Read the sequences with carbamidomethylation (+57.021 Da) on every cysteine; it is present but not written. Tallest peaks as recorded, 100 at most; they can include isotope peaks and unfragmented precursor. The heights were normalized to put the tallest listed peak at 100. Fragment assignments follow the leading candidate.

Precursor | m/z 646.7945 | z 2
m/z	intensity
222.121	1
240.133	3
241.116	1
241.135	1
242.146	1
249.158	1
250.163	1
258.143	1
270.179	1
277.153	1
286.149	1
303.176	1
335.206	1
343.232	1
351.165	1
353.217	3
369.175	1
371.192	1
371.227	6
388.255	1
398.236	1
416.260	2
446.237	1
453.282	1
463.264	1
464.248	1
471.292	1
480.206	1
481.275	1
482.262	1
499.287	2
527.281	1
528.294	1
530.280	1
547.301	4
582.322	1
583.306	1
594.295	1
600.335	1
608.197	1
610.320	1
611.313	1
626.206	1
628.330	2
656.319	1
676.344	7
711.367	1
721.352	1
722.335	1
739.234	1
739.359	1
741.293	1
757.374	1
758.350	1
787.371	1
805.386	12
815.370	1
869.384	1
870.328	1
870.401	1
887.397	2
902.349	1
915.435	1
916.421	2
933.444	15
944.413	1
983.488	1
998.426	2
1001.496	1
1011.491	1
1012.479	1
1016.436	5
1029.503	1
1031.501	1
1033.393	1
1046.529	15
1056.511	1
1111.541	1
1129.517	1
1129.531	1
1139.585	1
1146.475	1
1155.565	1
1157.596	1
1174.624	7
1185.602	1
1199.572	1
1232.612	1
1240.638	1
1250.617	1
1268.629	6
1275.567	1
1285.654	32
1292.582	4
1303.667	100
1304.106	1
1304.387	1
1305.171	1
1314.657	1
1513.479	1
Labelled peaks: y4 = 528.29 | y6 = 758.35 | y7 = 887.40 | y8 = 1016.44 | y9 = 1129.52 | b2 = 277.15 | b7 = 902.35 | b8 = 1033.39 | b9 = 1146.48 | y7-H2O = 869.38 | y8-H2O = 998.43 | a2 = 249.16 | p = 1292.58 | a2 isotope = 250.16
Match: YLEEDDHMIK (very likely, 90%)
Calculated mass: 1291.5755 Da
Intensity explained: 7%
Cleavages seen: 8 of 9
From protein: Nestin (Nes, Q6P5H2)
Species: Mus musculus

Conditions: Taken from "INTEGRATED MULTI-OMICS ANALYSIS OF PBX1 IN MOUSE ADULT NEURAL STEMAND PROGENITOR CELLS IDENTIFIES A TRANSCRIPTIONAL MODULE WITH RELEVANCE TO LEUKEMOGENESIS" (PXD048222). Source species: Mus musculus. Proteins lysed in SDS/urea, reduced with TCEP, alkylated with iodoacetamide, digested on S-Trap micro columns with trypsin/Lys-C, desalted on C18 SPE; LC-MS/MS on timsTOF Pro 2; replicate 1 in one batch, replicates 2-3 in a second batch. Proteins were subjected to digestion with trypsin. Instrument | timsTOF Pro 2. Peaks come from MaxQuant's processed lists, in which most multiply charged fragments are given as 1+.